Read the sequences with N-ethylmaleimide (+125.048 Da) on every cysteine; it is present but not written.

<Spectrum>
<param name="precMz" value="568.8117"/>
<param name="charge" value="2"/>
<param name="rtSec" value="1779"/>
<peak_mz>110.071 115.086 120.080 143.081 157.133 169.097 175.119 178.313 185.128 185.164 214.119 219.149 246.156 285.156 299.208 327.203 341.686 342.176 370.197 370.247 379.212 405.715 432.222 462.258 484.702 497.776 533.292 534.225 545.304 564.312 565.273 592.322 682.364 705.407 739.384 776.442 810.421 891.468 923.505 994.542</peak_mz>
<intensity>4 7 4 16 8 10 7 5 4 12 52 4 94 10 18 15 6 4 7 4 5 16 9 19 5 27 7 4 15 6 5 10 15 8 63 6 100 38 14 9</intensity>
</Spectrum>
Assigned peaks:
* 110.071 = immonium H
* 115.086 = a2
* 143.081 = b2
* 157.133 = internal AI-28
* 175.119 = y1
* 185.128 = internal AI
* 214.119 = b3
* 246.156 = y2
* 299.208 = a4
* 327.203 = b4
* 341.686 = y6^2
* 370.197 = y7^2
* 379.212 = internal IAGH
* 405.715 = y8^2
* 432.222 = y4
* 462.258 = y9^2
* 497.776 = y10^2
* 533.292 = y11^2
* 545.304 = y5
* 592.322 = b7
* 682.364 = y6
* 705.407 = b8
* 739.384 = y7
* 776.442 = b9
* 810.421 = y8
* 891.468 = b10
* 923.505 = y9
* 994.542 = y10
Match: AAAIAGHLADAR
Certainty: 99%
Mods: none; Elemental formula: C48H81N17O15; Theoretical neutral mass: 1135.6098 Da; Mass error: -0.8 ppm; Intensity explained: 89%; Bond coverage: 11 of 11; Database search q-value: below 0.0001; Observed mass: 1135.609 Da; Cleavage: one end was not made by the enzyme; Residues the ladder does not order: none

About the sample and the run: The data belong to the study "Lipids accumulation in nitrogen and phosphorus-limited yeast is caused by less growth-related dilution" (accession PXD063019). The study's record names Yarrowia lipolytica and Rhodotorula toruloides. Recorded for this sample: strain: IFO0880; material: cells; method: label-free data-dependent acquisition, Orbitrap Fusion Lumos. Protein cleavage by trypsin. Fragmented using HCD.